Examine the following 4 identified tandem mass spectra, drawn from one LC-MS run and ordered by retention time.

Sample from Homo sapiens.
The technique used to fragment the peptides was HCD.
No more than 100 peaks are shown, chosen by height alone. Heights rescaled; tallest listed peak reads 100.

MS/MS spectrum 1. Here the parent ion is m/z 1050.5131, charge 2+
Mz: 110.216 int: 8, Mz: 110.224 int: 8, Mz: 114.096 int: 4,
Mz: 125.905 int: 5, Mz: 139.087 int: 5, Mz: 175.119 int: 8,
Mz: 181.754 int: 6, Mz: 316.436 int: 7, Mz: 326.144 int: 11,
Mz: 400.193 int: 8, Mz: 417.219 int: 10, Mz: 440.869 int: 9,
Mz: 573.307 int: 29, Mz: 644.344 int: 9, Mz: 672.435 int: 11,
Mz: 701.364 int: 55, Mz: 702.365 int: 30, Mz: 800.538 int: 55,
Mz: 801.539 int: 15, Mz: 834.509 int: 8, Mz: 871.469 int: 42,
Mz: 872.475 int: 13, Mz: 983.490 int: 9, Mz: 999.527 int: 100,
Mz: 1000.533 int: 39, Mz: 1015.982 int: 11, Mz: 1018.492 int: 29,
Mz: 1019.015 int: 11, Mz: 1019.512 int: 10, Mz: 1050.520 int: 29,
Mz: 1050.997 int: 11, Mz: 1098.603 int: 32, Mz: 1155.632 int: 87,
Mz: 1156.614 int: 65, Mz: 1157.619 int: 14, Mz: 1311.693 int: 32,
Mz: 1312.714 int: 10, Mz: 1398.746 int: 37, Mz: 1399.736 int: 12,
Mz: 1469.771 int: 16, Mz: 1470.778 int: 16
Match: APGGNSM[Oxidation]ASGVGVGAGLGAGVNQR [secure, 99%]
Chemical formula: C84H142N30O31S
Matched intensity: 62%
Labelled peaks: 175.119 y1; 326.144 int. PGGN; 400.193 y3-NH3; 417.219 y3; 573.307 y5; 644.344 y6; 701.364 y7; 702.365 y7 iso1; 871.469 y9; 872.475 y9 iso1; 999.527 y11; 1000.533 y11 iso1; 1098.603 y12; 1155.632 y13; 1311.693 y15; 1398.746 y16; 1469.771 y17; 1470.778 y17 iso1

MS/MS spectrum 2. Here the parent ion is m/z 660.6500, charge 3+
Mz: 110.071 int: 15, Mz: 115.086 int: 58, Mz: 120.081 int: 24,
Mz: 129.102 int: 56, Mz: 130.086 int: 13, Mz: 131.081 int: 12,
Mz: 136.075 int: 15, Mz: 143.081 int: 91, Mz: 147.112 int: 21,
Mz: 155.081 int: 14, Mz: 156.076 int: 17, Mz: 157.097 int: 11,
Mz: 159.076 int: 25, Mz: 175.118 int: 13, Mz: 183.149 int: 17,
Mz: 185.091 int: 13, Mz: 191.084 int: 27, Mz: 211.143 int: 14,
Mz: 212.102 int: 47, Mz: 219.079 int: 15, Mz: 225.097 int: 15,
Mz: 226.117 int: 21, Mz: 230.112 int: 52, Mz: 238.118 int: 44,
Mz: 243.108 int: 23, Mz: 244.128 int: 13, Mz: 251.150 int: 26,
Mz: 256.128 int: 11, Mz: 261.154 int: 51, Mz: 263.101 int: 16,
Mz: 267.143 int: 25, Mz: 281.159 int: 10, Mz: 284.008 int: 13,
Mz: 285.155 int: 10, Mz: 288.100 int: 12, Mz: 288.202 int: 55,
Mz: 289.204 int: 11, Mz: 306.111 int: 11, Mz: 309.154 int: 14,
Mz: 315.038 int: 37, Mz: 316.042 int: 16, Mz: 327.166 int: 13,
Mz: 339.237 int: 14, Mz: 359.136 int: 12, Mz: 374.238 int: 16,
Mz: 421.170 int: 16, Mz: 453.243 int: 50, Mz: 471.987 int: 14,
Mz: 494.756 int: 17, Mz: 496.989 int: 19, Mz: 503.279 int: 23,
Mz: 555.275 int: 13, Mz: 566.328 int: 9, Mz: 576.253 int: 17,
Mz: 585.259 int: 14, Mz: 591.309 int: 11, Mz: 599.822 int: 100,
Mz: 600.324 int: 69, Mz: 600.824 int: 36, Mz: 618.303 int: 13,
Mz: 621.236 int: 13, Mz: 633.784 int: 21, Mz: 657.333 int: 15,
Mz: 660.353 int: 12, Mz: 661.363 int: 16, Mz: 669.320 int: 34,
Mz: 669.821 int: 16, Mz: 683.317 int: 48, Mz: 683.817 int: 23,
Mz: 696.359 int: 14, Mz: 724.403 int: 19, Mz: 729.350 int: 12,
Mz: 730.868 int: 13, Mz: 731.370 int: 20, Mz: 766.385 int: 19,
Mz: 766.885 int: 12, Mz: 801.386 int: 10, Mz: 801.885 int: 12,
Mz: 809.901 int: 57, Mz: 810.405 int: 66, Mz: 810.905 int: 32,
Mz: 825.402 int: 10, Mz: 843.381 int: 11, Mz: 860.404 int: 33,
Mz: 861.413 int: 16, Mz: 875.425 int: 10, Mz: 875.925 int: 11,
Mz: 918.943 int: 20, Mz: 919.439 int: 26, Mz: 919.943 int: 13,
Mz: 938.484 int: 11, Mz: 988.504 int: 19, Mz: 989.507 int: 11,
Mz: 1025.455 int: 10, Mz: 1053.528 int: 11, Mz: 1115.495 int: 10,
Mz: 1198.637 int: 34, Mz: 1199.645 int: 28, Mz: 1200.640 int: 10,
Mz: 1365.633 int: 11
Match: AASMSAFDPLKNQDEINK picked at isotope +1 [probable, 90%]
Chemical formula: C84H135N23O30S
Matched intensity: 63%
Labelled peaks: 115.086 a2; 120.081 imm(F); 129.102 y1-H2O; 130.086 y1-NH3; 131.081 y2++; 143.081 b2; 147.112 y1; 159.076 int. AS; 183.149 int. PL-CO; 191.084 int. SM-CO; 211.143 int. PL; 212.102 b3-H2O; 219.079 int. SM; 230.112 b3; 243.108 int. NQ; 244.128 y2-NH3; 261.154 y2; 263.101 int. FD; 288.100 int. SMS-H2O; 306.111 int. SMS; 339.237 int. PLK; 374.238 y3; 421.170 int. SAFD; 494.756 y8++; 503.279 y4; 591.309 y10-NH3++; 599.822 y10++; 600.324 y10++ iso1; 600.824 y10++ iso2; 618.303 y5; 657.333 y11++; 696.359 int. PLKNQD; 730.868 y12++; 731.370 y12++ iso1; 766.385 y13++; 766.885 y13++ iso1; 801.386 y14-NH3++; 801.885 y14-NH3++ iso1; 809.901 y14++; 810.405 y14++ iso1; 810.905 y14++ iso2; 843.381 y7-NH3; 860.404 y7; 861.413 y7 iso1; 875.425 y15++; 875.925 y15++ iso1; 918.943 y16++; 919.439 y16++ iso1; 919.943 y16++ iso2; 988.504 y8; 989.507 y8 iso1; 1198.637 y10; 1199.645 y10 iso1; 1200.640 y10 iso2

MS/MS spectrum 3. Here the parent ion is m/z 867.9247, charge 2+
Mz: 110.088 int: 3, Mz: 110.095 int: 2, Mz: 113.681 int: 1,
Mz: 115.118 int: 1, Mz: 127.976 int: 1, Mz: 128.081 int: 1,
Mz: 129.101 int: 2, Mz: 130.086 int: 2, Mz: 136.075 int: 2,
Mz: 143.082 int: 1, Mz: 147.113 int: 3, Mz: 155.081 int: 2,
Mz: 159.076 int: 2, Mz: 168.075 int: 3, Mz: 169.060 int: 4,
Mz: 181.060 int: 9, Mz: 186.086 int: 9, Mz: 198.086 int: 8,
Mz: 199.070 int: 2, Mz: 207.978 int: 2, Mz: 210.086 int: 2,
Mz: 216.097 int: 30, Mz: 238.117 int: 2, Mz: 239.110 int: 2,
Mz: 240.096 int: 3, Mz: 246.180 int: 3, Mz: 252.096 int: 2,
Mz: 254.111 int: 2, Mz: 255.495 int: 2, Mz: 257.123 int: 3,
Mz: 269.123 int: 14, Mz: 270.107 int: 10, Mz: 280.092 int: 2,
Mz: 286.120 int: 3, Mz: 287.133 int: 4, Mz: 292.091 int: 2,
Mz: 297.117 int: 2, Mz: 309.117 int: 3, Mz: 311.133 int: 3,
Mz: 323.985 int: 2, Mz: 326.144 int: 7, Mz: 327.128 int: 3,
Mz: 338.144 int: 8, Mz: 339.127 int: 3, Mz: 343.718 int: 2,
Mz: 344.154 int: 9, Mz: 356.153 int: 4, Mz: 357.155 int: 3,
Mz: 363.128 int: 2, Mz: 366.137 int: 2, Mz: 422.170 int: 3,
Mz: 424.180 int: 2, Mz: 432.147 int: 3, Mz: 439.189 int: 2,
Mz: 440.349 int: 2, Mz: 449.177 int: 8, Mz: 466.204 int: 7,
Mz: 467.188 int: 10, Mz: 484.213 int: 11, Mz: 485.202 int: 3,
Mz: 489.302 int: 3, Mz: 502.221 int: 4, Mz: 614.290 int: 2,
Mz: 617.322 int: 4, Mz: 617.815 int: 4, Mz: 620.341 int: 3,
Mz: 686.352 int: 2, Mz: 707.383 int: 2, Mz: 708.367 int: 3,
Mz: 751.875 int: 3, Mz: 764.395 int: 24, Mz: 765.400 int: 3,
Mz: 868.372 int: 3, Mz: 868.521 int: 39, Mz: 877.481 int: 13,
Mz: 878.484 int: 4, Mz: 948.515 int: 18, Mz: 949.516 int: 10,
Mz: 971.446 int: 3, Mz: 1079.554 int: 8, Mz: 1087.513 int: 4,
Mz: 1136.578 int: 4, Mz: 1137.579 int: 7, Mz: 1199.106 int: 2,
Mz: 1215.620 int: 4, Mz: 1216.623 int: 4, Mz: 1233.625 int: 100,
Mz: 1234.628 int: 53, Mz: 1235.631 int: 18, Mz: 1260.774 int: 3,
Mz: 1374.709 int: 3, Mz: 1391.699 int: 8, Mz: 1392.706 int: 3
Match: SQQGTPGMALGSMGSVVK [secure, 99%]
Chemical formula: C71H123N21O25S2
Matched intensity: 68%
Labelled peaks: 129.101 y1-H2O; 130.086 y1-NH3; 147.113 y1; 155.081 int. PG; 159.076 int. GT; 186.086 int. QG; 198.086 b2-H2O; 199.070 b2-NH3; 216.097 b2; 246.180 y2; 257.123 int. QQ; 269.123 int. QGT-H2O; 286.120 int. PGM; 287.133 int. QGT; 326.144 b3-H2O; 327.128 b3-NH3; 344.154 b3; 357.155 int. PGMA; 484.213 b5-H2O; 485.202 b5-NH3; 489.302 y5; 502.221 b5; 617.322 y13++; 620.341 y6; 707.383 y7; 751.875 y16-NH3++; 764.395 y8; 765.400 y8 iso1; 877.481 y9; 878.484 y9 iso1; 948.515 y10; 949.516 y10 iso1; 971.446 b10; 1079.554 y11; 1136.578 y12; 1215.620 y13-H2O; 1216.623 y13-H2O iso1; 1233.625 y13; 1234.628 y13 iso1; 1235.631 y13 iso2; 1391.699 y15; 1392.706 y15 iso1

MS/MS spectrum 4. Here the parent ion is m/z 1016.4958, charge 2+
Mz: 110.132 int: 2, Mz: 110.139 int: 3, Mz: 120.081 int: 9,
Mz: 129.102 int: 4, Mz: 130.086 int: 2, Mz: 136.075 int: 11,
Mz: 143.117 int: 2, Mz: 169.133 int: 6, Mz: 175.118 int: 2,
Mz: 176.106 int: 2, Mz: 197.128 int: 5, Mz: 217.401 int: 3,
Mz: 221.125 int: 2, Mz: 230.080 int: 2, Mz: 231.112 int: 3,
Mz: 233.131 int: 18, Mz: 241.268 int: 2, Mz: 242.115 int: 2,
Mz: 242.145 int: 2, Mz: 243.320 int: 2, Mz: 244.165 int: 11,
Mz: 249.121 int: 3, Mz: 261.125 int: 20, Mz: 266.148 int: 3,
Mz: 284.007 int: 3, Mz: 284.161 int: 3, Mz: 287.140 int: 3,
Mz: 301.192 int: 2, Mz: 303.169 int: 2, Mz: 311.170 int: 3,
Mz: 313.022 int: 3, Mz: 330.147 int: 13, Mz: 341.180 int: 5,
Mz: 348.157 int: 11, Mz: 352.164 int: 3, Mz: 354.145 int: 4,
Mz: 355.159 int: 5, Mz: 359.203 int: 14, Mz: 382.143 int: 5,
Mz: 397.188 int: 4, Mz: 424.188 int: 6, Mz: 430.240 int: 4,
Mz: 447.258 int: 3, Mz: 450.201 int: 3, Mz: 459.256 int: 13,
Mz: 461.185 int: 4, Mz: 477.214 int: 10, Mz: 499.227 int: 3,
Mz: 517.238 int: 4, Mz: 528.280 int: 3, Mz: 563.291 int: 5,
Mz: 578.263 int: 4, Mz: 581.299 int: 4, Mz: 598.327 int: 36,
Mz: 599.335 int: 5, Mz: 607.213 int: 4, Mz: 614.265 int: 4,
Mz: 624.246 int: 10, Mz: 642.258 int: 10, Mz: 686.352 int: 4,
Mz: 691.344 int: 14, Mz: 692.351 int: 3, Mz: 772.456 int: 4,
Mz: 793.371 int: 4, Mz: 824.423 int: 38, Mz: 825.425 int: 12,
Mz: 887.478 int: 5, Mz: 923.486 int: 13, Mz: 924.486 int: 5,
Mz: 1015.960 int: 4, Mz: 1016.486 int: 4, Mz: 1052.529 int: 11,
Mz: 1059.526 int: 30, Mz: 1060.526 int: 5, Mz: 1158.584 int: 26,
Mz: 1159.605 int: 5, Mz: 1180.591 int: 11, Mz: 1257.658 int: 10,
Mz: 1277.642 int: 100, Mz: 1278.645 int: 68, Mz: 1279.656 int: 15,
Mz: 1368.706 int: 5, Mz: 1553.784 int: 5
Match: M[Oxidation]ISMYLPGAEVPEPAAPSR [secure, 99%]
Chemical formula: C89H142N22O28S2
Matched intensity: 66%
Labelled peaks: 136.075 imm(Y); 175.118 y1; 197.128 b2-CH4SO; 233.131 a2; 261.125 b2; 284.161 b3-CH4SO; 330.147 b3-H2O; 348.157 b3; 355.159 int. PGAE; 359.203 y3; 382.143 int. SMY; 430.240 y4; 461.185 b4-H2O; 578.263 b5-CH4SO; 581.299 y6-NH3; 598.327 y6; 599.335 y6 iso1; 614.265 a5; 624.246 b5-H2O; 642.258 b5; 691.344 b6-CH4SO; 692.351 b6-CH4SO iso1; 824.423 y8; 825.425 y8 iso1; 923.486 y9; 924.486 y9 iso1; 1016.486 prec++; 1052.529 y10; 1180.591 y12; 1277.642 y13; 1278.645 y13 iso1; 1279.656 y13 iso2; 1553.784 y15